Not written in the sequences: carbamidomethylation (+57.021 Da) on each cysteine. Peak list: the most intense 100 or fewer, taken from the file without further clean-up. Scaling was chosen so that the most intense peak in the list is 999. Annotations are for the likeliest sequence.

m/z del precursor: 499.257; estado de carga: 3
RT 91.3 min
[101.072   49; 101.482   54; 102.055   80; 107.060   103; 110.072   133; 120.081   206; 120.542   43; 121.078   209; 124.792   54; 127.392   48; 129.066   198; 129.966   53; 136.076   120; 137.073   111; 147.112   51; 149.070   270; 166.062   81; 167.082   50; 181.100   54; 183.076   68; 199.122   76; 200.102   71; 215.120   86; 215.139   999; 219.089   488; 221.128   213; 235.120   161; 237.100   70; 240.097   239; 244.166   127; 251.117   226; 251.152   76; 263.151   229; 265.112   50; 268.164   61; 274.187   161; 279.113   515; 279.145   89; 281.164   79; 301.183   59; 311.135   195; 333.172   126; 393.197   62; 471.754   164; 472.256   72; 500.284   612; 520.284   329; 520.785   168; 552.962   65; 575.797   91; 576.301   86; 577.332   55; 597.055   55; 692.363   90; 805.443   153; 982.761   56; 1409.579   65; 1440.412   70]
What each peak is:
ion	m/z
y1	147.112
y2	244.166
y3	301.183
y5	577.332
y6	692.363
y7	805.443
y8++	471.754
y9++	520.284
y10-NH3++	575.797
b2-H2O	240.097
b3-H2O	311.135
a1	102.055
imm(Q)	101.072
imm(H)	110.072
imm(Y)	136.076
y8++ iso1	472.256
y9++ iso1	520.785
y10-NH3++ iso1	576.301
Peptide: EQAQPHIDLYGPK
Confidence: 0.99
Molecular formula: C67H102N18O21; Calculated mass: 1494.7467 Da; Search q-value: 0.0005; Protein match: NTMC2Type1.1 protein (NTMC2Type1.1, A0JJW9); Residues whose order the peaks leave open: E1-Q4, L9-Y10

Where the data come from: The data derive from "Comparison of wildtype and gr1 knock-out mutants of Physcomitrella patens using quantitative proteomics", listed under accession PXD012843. This one is from Physcomitrium patens. Sample details: material: protonema; treatment: high light; time: 1 h; mixed genotypes: wild type background (plastid roGFP2 sensor line) and gr1 knockout. Proteolysis was carried out with trypsin. The measurements used Q Exactive as the mass spectrometer and HCD for fragmentation.